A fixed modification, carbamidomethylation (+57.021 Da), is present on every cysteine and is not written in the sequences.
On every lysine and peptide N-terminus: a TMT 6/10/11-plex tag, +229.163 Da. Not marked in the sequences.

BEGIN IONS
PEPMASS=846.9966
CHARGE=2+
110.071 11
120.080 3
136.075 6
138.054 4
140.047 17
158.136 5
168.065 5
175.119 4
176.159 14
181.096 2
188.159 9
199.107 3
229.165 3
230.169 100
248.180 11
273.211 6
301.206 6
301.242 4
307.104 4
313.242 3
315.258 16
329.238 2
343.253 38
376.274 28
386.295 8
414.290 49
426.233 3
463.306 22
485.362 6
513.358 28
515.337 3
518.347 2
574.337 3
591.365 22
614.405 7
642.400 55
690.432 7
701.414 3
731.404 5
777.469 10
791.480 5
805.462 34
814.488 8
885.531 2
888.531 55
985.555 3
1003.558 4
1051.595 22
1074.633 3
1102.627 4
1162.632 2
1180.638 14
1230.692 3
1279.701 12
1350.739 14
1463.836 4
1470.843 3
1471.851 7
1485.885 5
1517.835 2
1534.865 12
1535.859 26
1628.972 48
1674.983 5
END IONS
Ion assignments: y_1 +K (376.274), y_2 +S (463.306), y_3 +Q (591.365), y_4 +V (690.432), y_5 +T (791.480), y_6 +P (888.531), y_7 +Y (1051.595), y_8 +E (1180.638), y_9 +V (1279.701), y_10 +A (1350.739), b_1 +L (343.253), b_2 +A (414.290), b_3 +V (513.358), b_4 +E (642.400), b_5 +Y (805.462), b_7 +PT (1003.558), b_8 +V (1102.627), b_9 +Q (1230.692), y_3-NH3 (574.337), y_8-H2O (1162.632), b_7-H2O (985.555), a_1 (315.258), a_2 (386.295), a_3 (485.362), a_4 (614.405), a_5 (777.469), a_8 (1074.633), int. PT-H2O (181.096), int. PT (199.107), int. PTVQ (426.233), Y immonium (136.075), whole tag (230.169)
Sequence: LAVEYPTVQSK
How sure: 99%
Chemical formula: C72[13C]8H131N15[15N]2O22
Explained intensity: 70%
Bond coverage: 10 of 10
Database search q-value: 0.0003
Protein: GCF C-terminal domain-containing protein (NEMVEDRAFT_v1g168838, A7SC25)
Residues: 312-322
Protein's organism: Nematostella vectensis
Measured neutral mass: 1691.979 Da
Order taken from the database: none

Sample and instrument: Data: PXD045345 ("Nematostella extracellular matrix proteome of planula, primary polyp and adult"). Organism(s): Nematostella vectensis. Sample details: material: decellularized mesoglea (extracellular matrix). Enzyme used for proteolysis: trypsin. The data come from Q Exactive.